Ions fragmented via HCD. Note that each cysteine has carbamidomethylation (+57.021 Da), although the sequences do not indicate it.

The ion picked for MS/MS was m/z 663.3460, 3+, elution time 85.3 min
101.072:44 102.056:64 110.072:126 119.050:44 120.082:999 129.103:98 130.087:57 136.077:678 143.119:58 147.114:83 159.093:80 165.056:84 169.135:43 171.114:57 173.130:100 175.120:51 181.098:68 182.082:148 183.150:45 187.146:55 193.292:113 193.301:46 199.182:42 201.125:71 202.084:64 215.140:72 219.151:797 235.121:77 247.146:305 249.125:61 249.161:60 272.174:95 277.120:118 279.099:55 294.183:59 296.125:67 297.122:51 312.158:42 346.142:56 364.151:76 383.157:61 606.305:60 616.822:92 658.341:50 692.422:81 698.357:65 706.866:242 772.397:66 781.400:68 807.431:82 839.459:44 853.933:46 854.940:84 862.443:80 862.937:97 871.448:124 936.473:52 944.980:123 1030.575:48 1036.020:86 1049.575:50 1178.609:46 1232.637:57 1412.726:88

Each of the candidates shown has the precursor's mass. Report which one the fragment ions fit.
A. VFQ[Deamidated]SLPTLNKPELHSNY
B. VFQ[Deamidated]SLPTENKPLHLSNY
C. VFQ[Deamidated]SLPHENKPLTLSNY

C, that is, VFQ[Deamidated]SLPHENKPLTLSNY. b and y ions matched in the spectrum: 9 for A, 9 for B and 12 for C.

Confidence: near certain, 99%
Fragment ions: 102.056 = Imm-E | 110.072 = Imm-H | 120.082 = Imm-F | 136.077 = Imm-Y | 173.130 = internal SL-CO | 182.082 = y(1) | 187.146 = internal LT-CO | 201.125 = internal SL | 202.084 = internal SN | 215.140 = internal LT | 219.151 = a(2) | 235.121 = internal PH | 247.146 = b(2) | 249.125 = internal FQ[Deamidated]-CO | 277.120 = internal FQ[Deamidated] | 279.099 = y(2)-NH3 | 296.125 = y(2) | 346.142 = internal FQ[Deamidated]S-H2O | 364.151 = internal FQ[Deamidated]S | 383.157 = y(3) | 606.305 = internal PHENK | 658.341 = y(11)^2 | 698.357 = y(12)-NH3^2 | 706.866 = y(12)^2 | 807.431 = y(7) | 862.443 = y(15)-H2O^2 | 862.937 = y(15)-NH3^2 | 871.448 = y(15)^2 | 936.473 = y(16)-NH3^2 | 944.980 = y(16)^2 | 1049.575 = y(9) | 1178.609 = y(10) | 1412.726 = y(12)